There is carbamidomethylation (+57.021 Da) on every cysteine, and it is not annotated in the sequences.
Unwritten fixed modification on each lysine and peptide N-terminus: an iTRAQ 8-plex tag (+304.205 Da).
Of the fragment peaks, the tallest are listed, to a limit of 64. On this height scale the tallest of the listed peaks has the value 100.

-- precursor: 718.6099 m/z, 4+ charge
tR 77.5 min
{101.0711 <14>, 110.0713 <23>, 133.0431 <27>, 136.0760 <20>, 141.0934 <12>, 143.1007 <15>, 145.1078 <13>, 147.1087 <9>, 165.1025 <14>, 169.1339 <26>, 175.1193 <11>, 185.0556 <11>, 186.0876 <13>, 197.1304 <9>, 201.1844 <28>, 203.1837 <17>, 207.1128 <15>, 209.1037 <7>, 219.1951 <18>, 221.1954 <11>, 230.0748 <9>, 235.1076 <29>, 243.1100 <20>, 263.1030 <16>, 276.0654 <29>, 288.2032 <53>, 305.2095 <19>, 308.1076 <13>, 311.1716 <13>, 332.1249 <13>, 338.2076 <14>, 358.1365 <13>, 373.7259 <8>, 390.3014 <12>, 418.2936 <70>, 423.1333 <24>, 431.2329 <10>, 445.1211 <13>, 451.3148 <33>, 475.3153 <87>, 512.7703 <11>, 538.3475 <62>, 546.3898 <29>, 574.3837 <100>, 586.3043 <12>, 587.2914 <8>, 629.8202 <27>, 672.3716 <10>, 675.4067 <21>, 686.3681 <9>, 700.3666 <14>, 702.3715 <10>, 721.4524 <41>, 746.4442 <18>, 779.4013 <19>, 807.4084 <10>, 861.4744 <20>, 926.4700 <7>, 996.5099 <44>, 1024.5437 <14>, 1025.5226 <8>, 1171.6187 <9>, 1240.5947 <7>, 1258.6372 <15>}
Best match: IGVFCDFDGGQLSFYDAHSK [secure]
Calculated monoisotopic mass: 2870.4159 Da; Precursor error: -1.9 ppm; Matched intensity: 71%; Bonds covered: 15 of 19; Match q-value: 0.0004; Source protein: Fibronectin type III and SPRY domain containing 1-like (Fsd1l, A0A0G2JZ60); Position in protein: 430-449; Precursor neutral mass: 2870.410 Da; Order not fixed by the main ion series: C5-D6, F7-D8, G9-Q11
Identified fragments: 101.0711 [imm(Q)], 110.0713 [imm(H)], 133.0431 [imm(C(cam))], 136.0760 [imm(Y)], 186.0876 [GQ internal], 207.1128 [SF-CO internal], 209.1037 [AH internal], 230.0748 [DGG internal], 235.1076 [SF internal], 243.1100 [GGQ internal], 263.1030 [DF internal], 276.0654 [CD internal], 305.2095 [whole tag], 308.1076 [FC internal], 338.2076 [y(3)^2], 358.1365 [DGGQ internal], 373.7259 [y(4)^2], 390.3014 [a(1)], 418.2936 [b(1)], 423.1333 [FCD internal], 431.2329 [y(5)^2], 451.3148 [y(1)], 475.3153 [b(2)], 512.7703 [y(6)^2], 538.3475 [y(2)], 546.3898 [a(3)], 574.3837 [b(3)], 586.3043 [y(7)^2], 629.8202 [y(8)^2], 675.4067 [y(3)], 686.3681 [y(9)^2], 721.4524 [b(4)], 746.4442 [y(4)], 807.4084 [y(12)^2], 861.4744 [y(5)], 996.5099 [b(6)], 1024.5437 [y(6)], 1240.5947 [b(8)-H2O]

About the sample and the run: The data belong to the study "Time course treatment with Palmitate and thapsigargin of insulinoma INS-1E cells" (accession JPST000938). Species: Rattus rattus. Recorded for this sample: material: INS-1E insulinoma cells; strain: INS-1E. The protein sample was treated with trypsin for digestion. MS/MS on LTQ Orbitrap Velos, fragmentation by HCD.